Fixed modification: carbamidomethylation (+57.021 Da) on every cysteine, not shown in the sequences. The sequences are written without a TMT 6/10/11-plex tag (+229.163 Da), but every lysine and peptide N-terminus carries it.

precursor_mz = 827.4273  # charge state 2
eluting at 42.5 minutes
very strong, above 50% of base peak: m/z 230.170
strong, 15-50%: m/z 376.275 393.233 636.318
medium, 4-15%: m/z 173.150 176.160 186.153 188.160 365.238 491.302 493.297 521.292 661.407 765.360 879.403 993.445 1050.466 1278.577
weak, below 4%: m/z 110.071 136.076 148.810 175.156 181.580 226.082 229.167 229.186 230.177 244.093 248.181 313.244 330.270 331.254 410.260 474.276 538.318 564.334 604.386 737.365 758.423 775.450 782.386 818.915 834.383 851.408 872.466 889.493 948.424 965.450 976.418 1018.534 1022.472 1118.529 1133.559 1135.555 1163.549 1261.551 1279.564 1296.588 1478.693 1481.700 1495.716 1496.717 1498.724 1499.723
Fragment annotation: y1 +K 376.275, y2 +D 491.302, y3 +I 604.386, y4 +G 661.407, y5 +N 775.450, y6 +N 889.493, y7 +E 1018.534, y8 +D 1133.559, b1 +Y 393.233, b2 +Q 521.292, b3 +D 636.318, b4 +E 765.360, b5 +N 879.403, b6 +N 993.445, b7 +G 1050.466, b8 +I 1163.549, b9 +D 1278.577, y2-17 474.276, y5-17 758.423, y6-17 872.466, b6-17 976.418, b9-17 1261.551, a1 365.238, a2 493.297, a4 737.365, a5 851.408, a6 965.450, a7 1022.472, a8 1135.555, parent-17(2+) 818.915, internal QD 244.093, immonium Y 136.076, whole tag 230.170
Top hit: YQDENNGIDK [high]
Mods: only the fixed ones
Chemical formula: C65[13C]8H114N16[15N]2O25
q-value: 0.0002
Observed mass: 1652.840 Da
Order taken from the database: none

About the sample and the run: Sample source (organism): Plasmodium falciparum 3D7. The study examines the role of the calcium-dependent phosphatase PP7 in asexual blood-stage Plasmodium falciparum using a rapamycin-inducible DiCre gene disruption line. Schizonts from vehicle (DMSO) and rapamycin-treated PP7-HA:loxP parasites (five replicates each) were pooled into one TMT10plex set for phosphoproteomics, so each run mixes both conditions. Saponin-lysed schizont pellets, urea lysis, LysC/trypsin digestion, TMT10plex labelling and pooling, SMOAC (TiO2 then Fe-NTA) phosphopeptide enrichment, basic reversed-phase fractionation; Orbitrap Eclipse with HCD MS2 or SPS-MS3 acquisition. Recorded for this sample: strain: 3D7 DiCre PP7-HA:loxP; material: schizonts (saponin-lysed parasite pellet); medium: RPMI 1640 with Albumax II in human erythrocytes; extract: SMOAC phosphopeptide enrichment, basic reversed-phase fractionation; tmt channels: vehicle (DMSO) vs rapamycin-induced PP7 disruption, 5 each; fraction: fraction 4. Digested with trypsin. Note that the data were acquired on Orbitrap Eclipse with HCD fragmentation.